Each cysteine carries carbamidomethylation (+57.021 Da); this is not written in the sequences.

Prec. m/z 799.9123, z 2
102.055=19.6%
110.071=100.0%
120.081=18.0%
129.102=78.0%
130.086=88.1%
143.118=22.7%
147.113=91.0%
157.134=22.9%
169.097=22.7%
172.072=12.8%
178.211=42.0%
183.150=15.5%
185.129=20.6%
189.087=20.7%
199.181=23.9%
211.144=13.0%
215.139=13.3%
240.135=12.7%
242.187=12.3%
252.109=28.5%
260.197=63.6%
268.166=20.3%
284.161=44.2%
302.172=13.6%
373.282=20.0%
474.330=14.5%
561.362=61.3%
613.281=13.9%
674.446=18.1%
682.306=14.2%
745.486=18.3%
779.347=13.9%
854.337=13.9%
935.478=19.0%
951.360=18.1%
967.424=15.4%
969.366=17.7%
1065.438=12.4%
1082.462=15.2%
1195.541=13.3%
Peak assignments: nothing assigned
Interpretation: no confident match

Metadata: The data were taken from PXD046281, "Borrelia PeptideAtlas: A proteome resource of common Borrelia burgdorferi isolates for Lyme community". Organism(s): Borreliella burgdorferi. Sample conditions: run type: fraction series; strain: B31-5A4; extract: total proteome, high pH reversed-phase fractionation; fraction: fraction 14.